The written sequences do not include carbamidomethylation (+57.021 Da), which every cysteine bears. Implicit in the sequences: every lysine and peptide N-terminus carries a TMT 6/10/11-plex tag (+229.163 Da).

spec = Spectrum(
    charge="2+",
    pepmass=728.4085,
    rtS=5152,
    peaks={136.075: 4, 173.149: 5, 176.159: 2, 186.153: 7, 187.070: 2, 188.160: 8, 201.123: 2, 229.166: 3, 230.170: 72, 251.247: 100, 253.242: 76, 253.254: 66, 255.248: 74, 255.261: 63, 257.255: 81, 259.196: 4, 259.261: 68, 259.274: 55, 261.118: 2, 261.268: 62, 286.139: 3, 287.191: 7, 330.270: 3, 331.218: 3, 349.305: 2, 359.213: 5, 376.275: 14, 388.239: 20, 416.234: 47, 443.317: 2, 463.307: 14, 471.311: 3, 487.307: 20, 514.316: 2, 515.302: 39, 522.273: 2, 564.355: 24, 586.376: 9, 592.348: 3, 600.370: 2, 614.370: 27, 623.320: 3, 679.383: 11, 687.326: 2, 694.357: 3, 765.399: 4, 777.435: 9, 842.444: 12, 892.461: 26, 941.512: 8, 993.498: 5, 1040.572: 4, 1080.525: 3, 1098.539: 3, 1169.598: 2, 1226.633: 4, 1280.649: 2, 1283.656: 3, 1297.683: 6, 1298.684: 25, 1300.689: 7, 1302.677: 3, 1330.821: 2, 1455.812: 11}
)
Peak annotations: y1 +K at 376.275 | y2 +S at 463.307 | y3 +T at 564.355 | y4 +D at 679.383 | y5 +Y at 842.444 | y6 +V at 941.512 | y7 +V at 1040.572 | b1 +G at 287.191 | b2 +E at 416.234 | b3 +V at 515.302 | b4 +V at 614.370 | b5 +Y at 777.435 | b6 +D at 892.461 | a1 at 259.196 | a2 at 388.239 | a3 at 487.307 | a4 at 586.376 | precursor at 1455.812 | imm(Y) at 136.075 | whole tag at 230.170
What it could be:
1. GEVVYDTSK, probability 99%
Bond coverage: 8 of 8 | From protein: GDP-L-fucose synthase (MGAL_10B027456, A0A8B6CCQ1)

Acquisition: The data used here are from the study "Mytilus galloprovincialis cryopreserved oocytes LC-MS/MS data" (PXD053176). Source species: Mytilus galloprovincialis. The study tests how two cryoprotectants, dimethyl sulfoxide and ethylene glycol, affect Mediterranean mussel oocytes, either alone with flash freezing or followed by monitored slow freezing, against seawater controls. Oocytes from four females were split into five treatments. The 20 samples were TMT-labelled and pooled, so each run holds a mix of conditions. Sample details: material: oocytes; multiplexed conditions: seawater control, DMSO 1.5 M, ethylene glycol 1.5 M, each cryoprotectant with flash freezing or monitored slow freezing; fraction: 3. The digesting enzyme was trypsin. For these measurements the instrument was LTQ Orbitrap Elite.